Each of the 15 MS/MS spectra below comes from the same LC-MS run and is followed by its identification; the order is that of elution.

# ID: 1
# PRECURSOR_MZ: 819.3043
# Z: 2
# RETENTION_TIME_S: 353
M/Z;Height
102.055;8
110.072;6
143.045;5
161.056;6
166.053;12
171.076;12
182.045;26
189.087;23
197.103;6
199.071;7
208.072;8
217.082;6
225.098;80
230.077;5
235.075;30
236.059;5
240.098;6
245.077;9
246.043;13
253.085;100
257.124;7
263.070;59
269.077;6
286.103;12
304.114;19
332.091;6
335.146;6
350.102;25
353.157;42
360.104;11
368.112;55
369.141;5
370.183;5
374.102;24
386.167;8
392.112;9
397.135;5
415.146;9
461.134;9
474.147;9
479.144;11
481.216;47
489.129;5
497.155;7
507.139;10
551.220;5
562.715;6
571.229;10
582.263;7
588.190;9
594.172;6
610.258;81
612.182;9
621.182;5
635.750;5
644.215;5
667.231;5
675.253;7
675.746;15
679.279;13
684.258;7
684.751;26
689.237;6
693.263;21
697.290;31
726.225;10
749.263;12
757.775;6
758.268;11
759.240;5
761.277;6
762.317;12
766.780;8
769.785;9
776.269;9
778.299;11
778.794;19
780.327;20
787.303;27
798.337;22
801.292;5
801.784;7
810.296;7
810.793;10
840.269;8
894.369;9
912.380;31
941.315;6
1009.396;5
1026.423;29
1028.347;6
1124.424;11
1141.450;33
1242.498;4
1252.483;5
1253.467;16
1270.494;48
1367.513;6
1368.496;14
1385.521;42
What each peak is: y2 +M[Oxidation]S (253.085); y3 +D (368.112); y4 +E (497.155); y5 +D (612.182); y6 +N (726.225); y7 +N (840.269); y8 +T (941.315); y9 +S (1028.347); b2 +SH (225.098); b3 +Q (353.157); b4 +Q (481.216); b5 +E (610.258); b6 +S (697.290); b7 +T (798.337); b8 +N (912.380); b9 +N (1026.423); b10 +D (1141.450); b10++ (571.229); b11 +E (1270.494); b11++ (635.750); b12 +D (1385.521); b12++ (693.263); b13++ +M[Oxidation] (766.780); y2-CH4SO (189.087); y2-H2O (235.075); y3-CH4SO (304.114); y3-H2O (350.102); y4-H2O (479.144); y5-H2O (594.172); y7-CH4SO (776.269); b3-H2O (335.146); b6-H2O (679.279); b7-H2O (780.327); b8-H2O (894.369); b9-NH3 (1009.396); b10-NH3 (1124.424); b10-NH3++ (562.715); b11-H2O (1252.483); b11-NH3 (1253.467); b12-H2O (1367.513); b12-NH3 (1368.496); b12-H2O++ (684.258); b12-NH3++ (684.751); b13-H2O++ (757.775); b13-NH3++ (758.268); a2 (197.103); a5 (582.263); a11 (1242.498); p-CH4SO++ (787.303); p-H2O++ (810.296); p-NH3++ (810.793); internal ES-H2O (199.071); internal ES (217.082); internal ND (230.077); internal DE (245.077); internal QQ (257.124); internal DM[Oxidation] (263.070); internal DED (360.104); internal EDM[Oxidation]-H2O (374.102); internal QQE (386.167); internal EDM[Oxidation] (392.112); internal NDED (474.147); internal DEDM[Oxidation] (507.139); imm(E) (102.055); imm(H) (110.072)
Possible identities:
1. SHQQESTNNDEDM[Oxidation]S (prob. 0.99)

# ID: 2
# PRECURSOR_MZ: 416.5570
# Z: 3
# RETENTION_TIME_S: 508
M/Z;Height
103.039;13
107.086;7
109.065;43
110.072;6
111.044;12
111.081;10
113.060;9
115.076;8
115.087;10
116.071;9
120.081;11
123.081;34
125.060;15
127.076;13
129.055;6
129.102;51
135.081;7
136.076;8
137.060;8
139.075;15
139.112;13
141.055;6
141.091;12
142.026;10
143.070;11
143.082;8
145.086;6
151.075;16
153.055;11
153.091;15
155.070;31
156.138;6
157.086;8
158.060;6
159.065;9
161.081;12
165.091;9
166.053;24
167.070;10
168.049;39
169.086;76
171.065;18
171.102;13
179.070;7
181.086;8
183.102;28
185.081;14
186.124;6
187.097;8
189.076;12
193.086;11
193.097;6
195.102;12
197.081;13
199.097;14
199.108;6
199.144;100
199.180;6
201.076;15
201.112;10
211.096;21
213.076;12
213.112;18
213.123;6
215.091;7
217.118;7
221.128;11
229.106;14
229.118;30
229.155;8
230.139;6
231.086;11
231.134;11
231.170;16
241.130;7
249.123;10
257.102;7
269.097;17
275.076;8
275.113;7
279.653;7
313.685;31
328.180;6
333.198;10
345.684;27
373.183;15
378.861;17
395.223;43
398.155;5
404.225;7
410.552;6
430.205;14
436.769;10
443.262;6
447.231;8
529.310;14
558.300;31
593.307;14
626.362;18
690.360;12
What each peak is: y5 (593.307); y6 +P (690.360); y6++ (345.684); b3 +TRD (373.183); b3++ (187.097); b4 +G (430.205); b5 +K (558.300); b5++ (279.653); b6++ +P (328.180); y5-CH4SO (529.310); y6-CH4SO (626.362); y6-CH4SO++ (313.685); b2-NH3 (241.130); p-CH4SO+++ (395.223); p-H2O+++ (410.552)
Possible identities:
1. TRDGKPSARM[Oxidation]L (prob. 0.90)

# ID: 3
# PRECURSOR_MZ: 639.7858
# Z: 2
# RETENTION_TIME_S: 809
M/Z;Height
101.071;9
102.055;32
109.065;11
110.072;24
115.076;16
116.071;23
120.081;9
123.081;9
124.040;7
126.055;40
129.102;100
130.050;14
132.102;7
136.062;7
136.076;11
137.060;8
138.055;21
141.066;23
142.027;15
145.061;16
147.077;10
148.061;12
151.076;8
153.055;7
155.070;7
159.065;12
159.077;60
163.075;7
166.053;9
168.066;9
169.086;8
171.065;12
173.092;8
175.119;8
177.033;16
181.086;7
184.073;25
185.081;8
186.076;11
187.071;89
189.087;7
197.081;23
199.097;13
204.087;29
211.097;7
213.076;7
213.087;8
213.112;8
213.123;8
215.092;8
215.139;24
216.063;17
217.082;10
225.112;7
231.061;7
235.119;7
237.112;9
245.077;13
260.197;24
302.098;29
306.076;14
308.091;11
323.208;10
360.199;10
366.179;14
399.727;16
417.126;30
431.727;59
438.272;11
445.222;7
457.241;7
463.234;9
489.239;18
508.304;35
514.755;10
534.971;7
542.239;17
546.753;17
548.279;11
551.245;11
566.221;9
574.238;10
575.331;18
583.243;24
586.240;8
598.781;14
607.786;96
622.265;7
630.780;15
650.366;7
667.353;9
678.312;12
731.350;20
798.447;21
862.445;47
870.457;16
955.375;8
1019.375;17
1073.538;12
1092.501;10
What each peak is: y1 +L (132.102); y2 +K (260.197); y5 +RSM[Oxidation] (650.366); y7 +PD (862.445); y7++ (431.727); y8++ +D (489.239); y9 +D (1092.501); y9++ (546.753); b2 +GE (187.071); b3 +D (302.098); b4 +D (417.126); b9 (1019.375); b10++ +K (574.238); y7-CH4SO (798.447); y7-CH4SO++ (399.727); y8-CH4SO++ (457.241); y9-CH4SO++ (514.755); b9-CH4SO (955.375); a2 (159.077); p-CH4SO++ (607.786); p-H2O++ (630.780); internal PDRSM[Oxidation]K (731.350); imm(E) (102.055)
Possible identities:
1. GEDDPDRSM[Oxidation]KL (prob. 0.99)

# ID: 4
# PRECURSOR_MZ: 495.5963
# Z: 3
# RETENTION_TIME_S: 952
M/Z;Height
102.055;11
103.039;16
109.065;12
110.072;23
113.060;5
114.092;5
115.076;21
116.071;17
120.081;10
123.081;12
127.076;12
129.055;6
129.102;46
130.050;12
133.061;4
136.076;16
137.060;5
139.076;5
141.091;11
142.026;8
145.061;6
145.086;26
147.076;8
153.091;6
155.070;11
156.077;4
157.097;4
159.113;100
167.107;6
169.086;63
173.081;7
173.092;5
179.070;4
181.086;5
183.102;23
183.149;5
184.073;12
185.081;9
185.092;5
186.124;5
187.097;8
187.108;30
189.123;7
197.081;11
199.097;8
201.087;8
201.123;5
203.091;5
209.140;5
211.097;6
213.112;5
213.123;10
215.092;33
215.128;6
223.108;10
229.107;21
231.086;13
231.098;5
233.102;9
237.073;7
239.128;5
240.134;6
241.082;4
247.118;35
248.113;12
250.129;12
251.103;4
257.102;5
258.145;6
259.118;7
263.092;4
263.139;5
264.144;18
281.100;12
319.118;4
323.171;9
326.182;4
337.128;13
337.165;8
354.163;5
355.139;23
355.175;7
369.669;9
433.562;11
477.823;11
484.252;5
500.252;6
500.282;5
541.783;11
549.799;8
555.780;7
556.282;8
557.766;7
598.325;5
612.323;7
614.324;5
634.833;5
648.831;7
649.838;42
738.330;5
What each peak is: y2 +LG (189.123); y3 +H (326.182); y5 +AS (484.252); y10++ (549.799); y11++ +E (614.324); y12++ +A (649.838); y12+++ (433.562); b2 +SV (187.108); b3 +A (258.145); b12++ (648.831); b3-H2O (240.134); b6-H2O (598.325); a2 (159.113); imm(E) (102.055); imm(H) (110.072)
Possible identities:
1. SVAEKTKEQASHLG (prob. 0.90)

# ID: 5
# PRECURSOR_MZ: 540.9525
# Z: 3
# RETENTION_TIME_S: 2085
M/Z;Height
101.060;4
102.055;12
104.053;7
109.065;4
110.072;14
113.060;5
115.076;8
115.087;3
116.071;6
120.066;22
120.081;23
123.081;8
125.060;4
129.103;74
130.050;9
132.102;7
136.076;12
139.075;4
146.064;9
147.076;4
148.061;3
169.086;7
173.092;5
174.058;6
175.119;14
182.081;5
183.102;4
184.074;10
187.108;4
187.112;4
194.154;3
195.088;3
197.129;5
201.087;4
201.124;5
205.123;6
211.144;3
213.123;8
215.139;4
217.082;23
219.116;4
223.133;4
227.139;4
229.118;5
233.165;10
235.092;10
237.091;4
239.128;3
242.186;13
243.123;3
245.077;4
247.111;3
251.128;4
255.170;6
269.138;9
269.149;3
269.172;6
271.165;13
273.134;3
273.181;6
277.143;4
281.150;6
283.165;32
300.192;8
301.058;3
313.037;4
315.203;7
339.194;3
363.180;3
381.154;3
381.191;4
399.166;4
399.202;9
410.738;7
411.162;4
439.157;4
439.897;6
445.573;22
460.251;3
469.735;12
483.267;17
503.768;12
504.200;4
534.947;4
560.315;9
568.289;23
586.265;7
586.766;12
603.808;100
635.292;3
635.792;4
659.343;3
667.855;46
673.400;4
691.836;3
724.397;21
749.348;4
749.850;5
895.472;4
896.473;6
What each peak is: y1 +R (175.119); y8++ (460.251); y9++ +S (503.768); y10++ +E (568.289); y11++ +A (603.808); y12++ +K (667.855); y12+++ (445.573); y13++ +L (724.397); y13+++ (483.267); b1 +[Acetyl]-M (174.058); y12-NH3++ (659.343); a1 (146.064); p-H2O+++ (534.947); imm(E) (102.055); imm(M) (104.053)
Possible identities:
1. [Acetyl]-MLKAESSGERTTLR (prob. 0.99)

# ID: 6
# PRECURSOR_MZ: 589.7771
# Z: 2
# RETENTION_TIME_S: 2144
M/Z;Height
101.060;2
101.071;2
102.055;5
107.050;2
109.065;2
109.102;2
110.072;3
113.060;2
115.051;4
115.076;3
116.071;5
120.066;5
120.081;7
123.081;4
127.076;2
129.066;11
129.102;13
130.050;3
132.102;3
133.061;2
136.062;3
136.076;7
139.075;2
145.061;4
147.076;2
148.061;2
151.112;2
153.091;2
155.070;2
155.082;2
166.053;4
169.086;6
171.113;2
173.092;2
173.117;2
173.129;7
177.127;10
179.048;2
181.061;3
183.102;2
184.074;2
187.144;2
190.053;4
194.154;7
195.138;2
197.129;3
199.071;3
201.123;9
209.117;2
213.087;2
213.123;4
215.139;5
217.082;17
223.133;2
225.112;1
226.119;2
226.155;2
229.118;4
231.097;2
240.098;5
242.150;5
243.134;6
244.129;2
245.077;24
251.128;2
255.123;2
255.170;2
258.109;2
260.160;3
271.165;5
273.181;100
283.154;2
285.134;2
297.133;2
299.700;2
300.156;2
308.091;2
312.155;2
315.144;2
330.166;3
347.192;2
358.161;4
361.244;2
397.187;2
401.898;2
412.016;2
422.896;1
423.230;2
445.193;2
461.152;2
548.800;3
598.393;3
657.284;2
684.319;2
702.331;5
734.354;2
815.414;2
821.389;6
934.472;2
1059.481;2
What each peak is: y1 +T (120.066); y3 +KL (361.244); y6 +EED (734.354); y7 +S (821.389); y8 +L (934.472); b2 +DE (245.077); b3 +L (358.161); b4 +S (445.193); b9 (1059.481); y1-H2O (102.055); y2-H2O (215.139); a2 (217.082); a3 (330.166)
Possible identities:
1. DELSEEDKLT (prob. 0.99)

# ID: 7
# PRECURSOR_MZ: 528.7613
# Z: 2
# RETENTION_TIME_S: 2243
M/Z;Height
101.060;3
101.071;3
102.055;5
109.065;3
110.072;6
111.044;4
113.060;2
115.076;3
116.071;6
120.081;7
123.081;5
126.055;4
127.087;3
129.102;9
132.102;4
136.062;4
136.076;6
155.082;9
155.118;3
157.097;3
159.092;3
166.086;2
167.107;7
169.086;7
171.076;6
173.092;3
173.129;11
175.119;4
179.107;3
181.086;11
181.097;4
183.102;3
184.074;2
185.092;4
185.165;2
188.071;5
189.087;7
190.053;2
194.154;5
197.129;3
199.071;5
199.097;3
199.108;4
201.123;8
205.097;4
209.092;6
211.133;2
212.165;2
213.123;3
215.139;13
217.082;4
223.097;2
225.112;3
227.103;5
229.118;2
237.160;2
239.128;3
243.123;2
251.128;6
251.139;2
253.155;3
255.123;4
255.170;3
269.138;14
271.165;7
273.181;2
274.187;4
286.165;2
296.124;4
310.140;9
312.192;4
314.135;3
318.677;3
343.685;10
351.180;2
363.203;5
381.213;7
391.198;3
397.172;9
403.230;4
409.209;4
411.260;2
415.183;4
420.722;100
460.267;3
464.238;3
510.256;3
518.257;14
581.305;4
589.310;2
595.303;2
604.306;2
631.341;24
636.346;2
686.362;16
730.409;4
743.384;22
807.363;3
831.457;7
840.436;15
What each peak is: y1 +W (205.097); y3 +RV (460.267); y4 +E (589.310); y5 +P (686.362); y5++ (343.685); y6 +G (743.384); y7 +P (840.436); y7++ (420.722); y8++ +S (464.238); b2 +ES (217.082); b3 +P (314.135); b2-H2O (199.071); b3-H2O (296.124); a1 (102.055); a2 (189.087); internal PGPERV (636.346); imm(W) (159.092)
Possible identities:
1. ESPGPERVW (prob. 0.99)

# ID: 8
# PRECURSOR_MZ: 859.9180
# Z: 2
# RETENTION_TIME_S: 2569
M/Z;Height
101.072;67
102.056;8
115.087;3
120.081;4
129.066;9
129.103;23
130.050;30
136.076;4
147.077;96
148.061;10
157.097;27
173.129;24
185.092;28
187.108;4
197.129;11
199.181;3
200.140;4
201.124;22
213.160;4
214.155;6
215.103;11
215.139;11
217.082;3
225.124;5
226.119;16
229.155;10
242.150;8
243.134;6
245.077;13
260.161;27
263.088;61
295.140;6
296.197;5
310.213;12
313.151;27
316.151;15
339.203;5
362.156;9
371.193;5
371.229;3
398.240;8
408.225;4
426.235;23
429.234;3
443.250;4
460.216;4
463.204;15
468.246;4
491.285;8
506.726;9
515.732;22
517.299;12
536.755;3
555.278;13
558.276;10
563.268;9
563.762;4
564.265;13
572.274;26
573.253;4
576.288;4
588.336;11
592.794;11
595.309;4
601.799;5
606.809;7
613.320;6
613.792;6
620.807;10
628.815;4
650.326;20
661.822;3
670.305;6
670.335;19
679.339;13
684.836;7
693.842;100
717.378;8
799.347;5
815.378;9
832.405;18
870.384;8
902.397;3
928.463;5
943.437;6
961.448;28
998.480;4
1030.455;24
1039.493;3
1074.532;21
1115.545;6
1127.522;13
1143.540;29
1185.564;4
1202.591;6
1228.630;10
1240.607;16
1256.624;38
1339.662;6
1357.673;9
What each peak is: y1 +E (148.061); y2 +D (263.088); y3 +V (362.156); y4 +T (463.204); y5 +I (576.288); y10++ (595.309); b8 (902.397); b9 +Q (1030.455); b9++ (515.732); b10 +L (1143.540); b10++ (572.274); b11 +I (1256.624); b11++ (628.815); b12 +T (1357.673); b12++ (679.339); y1-H2O (130.050); y2-H2O (245.077); y5-H2O (558.276); b9-H2O++ (506.726); b10-H2O++ (563.268); b10-NH3++ (563.762); b12-H2O (1339.662); b12-H2O++ (670.335); a10 (1115.545); a11 (1228.630); internal TVD (316.151); internal ITVD (429.234); imm(Q) (101.072); imm(E) (102.056)
Possible identities:
1. ADNQTRDTQLITVDE (prob. 0.99)

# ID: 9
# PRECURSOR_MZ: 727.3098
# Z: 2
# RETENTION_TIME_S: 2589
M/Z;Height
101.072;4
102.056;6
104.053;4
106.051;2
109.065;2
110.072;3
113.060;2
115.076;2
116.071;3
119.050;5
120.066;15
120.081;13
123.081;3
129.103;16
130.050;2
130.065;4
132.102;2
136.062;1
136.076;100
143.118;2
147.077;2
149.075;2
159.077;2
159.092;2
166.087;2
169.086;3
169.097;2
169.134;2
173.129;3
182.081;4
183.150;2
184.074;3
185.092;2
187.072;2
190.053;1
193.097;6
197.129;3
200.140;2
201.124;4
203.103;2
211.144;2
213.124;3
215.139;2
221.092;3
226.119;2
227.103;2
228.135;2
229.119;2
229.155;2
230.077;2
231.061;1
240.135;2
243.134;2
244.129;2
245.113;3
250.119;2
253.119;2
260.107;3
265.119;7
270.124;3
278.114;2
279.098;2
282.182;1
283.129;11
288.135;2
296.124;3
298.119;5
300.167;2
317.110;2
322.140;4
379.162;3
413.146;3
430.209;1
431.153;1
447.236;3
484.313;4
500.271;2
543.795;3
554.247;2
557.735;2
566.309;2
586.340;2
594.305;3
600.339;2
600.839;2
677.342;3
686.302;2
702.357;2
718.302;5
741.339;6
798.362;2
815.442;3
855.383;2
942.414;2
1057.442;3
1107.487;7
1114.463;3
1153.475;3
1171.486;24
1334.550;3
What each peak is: y1 +T (120.066); y2 +Y (283.129); b3 +KGN (300.167); b4 +F (447.236); b5 +F (594.305); b6 +M[Oxidation] (741.339); b7 +G (798.362); b8 +G (855.383); b9 +S (942.414); b10 +D (1057.442); b11 +G (1114.463); b11++ (557.735); b12 +G (1171.486); b13 +Y (1334.550); y1-H2O (102.056); y2-H2O (265.119); y3-H2O (322.140); y4-H2O (379.162); b2-NH3 (169.097); b4-NH3 (430.209); b6-CH4SO (677.342); b12-CH4SO (1107.487); b12-H2O (1153.475); a5 (566.309); p-H2O++ (718.302); internal GY-CO (193.097); internal GY (221.092); internal DGG (230.077); internal GGY (278.114); internal GGSD (317.110); imm(M) (104.053); imm(F) (120.081); imm(Y) (136.076)
Possible identities:
1. KGNFFM[Oxidation]GGSDGGYT (prob. 0.99)

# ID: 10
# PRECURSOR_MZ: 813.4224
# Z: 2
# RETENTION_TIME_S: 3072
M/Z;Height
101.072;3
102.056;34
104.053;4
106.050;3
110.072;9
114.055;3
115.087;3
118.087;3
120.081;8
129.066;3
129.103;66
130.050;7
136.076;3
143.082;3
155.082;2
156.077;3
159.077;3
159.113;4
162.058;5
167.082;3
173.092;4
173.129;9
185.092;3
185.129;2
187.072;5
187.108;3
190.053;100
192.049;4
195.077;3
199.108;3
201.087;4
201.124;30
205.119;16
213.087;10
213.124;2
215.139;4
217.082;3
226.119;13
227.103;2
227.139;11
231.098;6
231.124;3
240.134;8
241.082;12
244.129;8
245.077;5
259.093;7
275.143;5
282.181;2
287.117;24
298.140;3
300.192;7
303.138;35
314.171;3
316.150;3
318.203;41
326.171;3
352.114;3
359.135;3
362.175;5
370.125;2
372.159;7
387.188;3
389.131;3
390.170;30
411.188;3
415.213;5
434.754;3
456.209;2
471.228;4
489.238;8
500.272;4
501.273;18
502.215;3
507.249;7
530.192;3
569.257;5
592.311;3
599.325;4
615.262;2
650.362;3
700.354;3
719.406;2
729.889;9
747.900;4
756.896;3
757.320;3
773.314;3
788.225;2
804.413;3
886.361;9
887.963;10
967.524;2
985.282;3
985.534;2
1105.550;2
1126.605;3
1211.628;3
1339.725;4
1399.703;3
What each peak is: y2 +HM (287.117); y3 +K (415.213); y9 (1126.605); y10++ +A (599.325); y12 +SD (1399.703); y12++ (700.354); y13++ +L (756.896); b1 +[Acetyl]-A (114.055); b2 +L (227.139); b3 +S (314.171); b6 +DAD (615.262); b11 (1211.628); b12 +K (1339.725); b4-H2O (411.188); b13-H2O++ (729.889); p-H2O++ (804.413); imm(Q) (101.072); imm(M) (104.053); imm(H) (110.072)
Possible identities:
1. [Acetyl]-ALSDADVQKQIKHM (prob. 0.90)

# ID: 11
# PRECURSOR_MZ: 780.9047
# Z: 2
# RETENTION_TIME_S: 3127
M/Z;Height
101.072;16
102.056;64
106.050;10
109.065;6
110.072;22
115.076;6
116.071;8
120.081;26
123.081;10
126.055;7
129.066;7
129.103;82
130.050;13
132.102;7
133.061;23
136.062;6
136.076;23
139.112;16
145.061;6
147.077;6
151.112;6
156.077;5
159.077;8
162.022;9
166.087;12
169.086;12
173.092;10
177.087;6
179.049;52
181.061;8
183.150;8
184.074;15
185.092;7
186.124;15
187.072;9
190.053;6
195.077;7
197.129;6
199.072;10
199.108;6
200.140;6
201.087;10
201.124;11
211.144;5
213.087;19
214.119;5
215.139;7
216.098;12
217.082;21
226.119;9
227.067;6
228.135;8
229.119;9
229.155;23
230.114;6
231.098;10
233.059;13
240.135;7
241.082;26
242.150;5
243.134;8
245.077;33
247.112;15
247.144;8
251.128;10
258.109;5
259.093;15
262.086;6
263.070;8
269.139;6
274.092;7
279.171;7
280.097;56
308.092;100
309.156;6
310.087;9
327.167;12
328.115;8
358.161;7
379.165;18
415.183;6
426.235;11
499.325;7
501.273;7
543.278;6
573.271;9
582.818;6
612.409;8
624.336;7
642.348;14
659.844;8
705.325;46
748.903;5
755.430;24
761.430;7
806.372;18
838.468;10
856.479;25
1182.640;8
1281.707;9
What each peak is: y1 +N (133.061); y2 +M[Oxidation] (280.097); y3 +V (379.165); y6 +PTQ (705.325); y7 +T (806.372); b2 +DE (245.077); b3 +L (358.161); b4 +G (415.183); b5 +K (543.278); b6 +V (642.348); b7 +L (755.430); b8 +T (856.479); b11 +PTQ (1182.640); b12 +V (1281.707); y2-CH4SO (216.098); y2-H2O (262.086); y2-NH3 (263.070); b2-H2O (227.067); b6-H2O (624.336); b8-H2O (838.468); b11-H2O++ (582.818); a2 (217.082); p-CH4SO++ (748.903); internal PTQ-H2O (309.156); internal PTQ (327.167); internal PTQV (426.235); internal PTQVM[Oxidation] (573.271); imm(Q) (101.072); imm(E) (102.056)
Possible identities:
1. DELGKVLTPTQVM[Oxidation]N (prob. 0.99)

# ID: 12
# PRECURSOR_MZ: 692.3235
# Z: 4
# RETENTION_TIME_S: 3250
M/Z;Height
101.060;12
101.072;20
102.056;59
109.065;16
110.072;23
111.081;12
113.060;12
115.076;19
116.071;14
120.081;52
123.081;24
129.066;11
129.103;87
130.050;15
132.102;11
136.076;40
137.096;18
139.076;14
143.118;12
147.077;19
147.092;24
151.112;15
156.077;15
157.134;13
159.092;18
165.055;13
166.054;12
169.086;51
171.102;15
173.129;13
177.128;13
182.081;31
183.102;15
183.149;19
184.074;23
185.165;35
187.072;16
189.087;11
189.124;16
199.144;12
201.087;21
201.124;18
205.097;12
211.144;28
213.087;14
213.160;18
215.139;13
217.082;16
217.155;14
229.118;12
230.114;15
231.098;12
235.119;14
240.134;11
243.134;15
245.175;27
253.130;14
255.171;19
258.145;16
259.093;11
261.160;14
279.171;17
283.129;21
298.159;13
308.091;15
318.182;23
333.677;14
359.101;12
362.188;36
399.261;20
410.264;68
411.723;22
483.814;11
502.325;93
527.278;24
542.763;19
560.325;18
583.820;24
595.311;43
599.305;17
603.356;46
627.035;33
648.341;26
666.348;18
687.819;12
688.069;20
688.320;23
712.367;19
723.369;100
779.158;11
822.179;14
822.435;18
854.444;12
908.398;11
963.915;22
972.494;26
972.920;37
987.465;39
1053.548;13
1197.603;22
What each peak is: y1 +H (156.077); y2 +P (253.130); y4 +WR (595.311); y4++ (298.159); y5 +A (666.348); y5++ (333.677); y6 +G (723.369); y6++ (362.188); y7 +V (822.435); y7++ (411.723); b2 +EE (259.093); b16++ (908.398); b17++ +E (972.920); y2-H2O (235.119); b17-H2O++ (963.915); a1 (102.056); a2 (231.098); p-H2O++++ (687.819); p-NH3++++ (688.069); imm(H) (110.072); imm(W) (159.092); p-NH3++++ isotope (688.320)
Possible identities:
1. EEKEEDVEAEERGDLGEVGAWRPH (prob. 0.90)

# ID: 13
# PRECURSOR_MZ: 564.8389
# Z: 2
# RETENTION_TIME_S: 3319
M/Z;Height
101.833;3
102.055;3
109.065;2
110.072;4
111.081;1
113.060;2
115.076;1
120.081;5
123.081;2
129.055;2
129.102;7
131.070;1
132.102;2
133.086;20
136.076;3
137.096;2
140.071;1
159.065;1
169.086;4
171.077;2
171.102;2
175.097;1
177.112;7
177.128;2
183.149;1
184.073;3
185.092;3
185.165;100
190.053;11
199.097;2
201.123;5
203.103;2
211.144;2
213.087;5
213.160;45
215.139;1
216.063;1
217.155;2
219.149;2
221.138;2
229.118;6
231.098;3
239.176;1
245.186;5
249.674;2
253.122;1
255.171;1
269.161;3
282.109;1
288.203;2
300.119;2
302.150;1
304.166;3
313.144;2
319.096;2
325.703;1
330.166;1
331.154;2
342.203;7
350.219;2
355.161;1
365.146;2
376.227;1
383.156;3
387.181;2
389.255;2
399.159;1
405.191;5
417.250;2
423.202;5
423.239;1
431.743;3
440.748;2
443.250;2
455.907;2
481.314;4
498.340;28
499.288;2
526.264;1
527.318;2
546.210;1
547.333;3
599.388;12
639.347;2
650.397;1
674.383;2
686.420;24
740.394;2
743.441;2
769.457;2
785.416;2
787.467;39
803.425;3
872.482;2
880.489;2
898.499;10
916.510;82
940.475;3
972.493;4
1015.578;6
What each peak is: y1 +L (132.102); y2 +R (288.203); y4 +PL (498.340); y5 +T (599.388); y6 +S (686.420); y7 +T (787.467); y8 +E (916.510); y9 +V (1015.578); b2 +LV (213.160); b3 +E (342.203); b4 +T (443.250); b9++ (499.288); y4-NH3 (481.314); y7-H2O (769.457); y8-H2O (898.499); a2 (185.165); internal PL-CO (183.149); internal VE-CO (201.123); internal ET-CO (203.103); internal PL (211.144); internal ET-H2O (213.087); internal VE (229.118); internal ET (231.098); internal VET (330.166); imm(E) (102.055)
Possible identities:
1. LVETSTPLRL (prob. 0.99)

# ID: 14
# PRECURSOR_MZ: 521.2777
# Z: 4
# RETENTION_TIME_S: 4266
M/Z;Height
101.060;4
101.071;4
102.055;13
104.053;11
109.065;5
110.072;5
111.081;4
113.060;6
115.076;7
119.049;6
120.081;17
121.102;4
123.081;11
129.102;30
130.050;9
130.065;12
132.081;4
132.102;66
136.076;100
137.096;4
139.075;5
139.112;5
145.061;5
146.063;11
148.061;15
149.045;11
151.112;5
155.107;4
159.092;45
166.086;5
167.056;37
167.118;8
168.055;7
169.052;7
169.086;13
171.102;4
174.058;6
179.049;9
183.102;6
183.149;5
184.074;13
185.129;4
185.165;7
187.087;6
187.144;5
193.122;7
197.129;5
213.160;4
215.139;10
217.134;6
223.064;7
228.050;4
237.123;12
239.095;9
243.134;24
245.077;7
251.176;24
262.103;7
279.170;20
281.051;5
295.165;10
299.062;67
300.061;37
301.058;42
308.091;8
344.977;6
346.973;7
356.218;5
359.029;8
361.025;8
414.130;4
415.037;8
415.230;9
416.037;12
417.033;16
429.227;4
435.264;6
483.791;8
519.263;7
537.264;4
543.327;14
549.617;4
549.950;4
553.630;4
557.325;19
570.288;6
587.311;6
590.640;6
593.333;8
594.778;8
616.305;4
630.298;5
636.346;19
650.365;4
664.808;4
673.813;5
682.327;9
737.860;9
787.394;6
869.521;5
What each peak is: y1 +L (132.102); y2 +Y (295.165); b5 (616.305); b7++ +QL (429.227); b9++ +SE (537.264); b10++ +D (594.778); b11++ +A (630.298); b12++ +S (673.813); b13++ +K (737.860); b14++ +V (787.394); b12-H2O++ (664.808); imm(Q) (101.071); imm(E) (102.055); imm(Y) (136.076)
Possible identities:
1. RESKDQLSEDASKVITYL (prob. 0.99)

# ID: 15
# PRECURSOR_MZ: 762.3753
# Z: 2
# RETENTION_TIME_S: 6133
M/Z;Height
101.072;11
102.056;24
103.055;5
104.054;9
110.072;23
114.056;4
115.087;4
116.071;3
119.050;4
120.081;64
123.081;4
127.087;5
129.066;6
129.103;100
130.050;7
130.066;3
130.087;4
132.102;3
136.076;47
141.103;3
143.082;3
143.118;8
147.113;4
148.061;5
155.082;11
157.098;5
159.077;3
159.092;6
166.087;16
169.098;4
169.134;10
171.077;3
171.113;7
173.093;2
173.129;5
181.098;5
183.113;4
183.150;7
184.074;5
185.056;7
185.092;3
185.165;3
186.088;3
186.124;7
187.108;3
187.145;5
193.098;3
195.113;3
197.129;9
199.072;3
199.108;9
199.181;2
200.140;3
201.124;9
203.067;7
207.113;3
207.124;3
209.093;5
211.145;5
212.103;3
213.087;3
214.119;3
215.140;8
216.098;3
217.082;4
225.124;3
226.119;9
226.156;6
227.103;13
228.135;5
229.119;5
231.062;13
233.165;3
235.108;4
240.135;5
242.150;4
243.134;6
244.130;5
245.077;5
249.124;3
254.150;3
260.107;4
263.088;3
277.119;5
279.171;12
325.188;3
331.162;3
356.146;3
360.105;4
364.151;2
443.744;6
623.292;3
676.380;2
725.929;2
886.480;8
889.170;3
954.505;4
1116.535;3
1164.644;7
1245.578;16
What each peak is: y1 +F (166.087); y2 +L (279.171); y8 (954.505); y10 +PL (1164.644); b2 +DD (231.062); b3 +E (360.105); b10 (1116.535); b11 +E (1245.578); b11++ (623.292); a2 (203.067); internal SFE (364.151); imm(E) (102.056); imm(F) (120.081)
Possible identities:
1. DDEPLGRVSFELF (prob. 0.99)

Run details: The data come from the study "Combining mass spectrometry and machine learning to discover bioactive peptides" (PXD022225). Species sampled: Mus musculus. Conditions of this sample: material: brain; strain: C57BL/KS; genotype: Lepr db/+; health: lean control; time: age 15 weeks. Peptides analyzed as is, no protease digest. Fragmentation: HCD.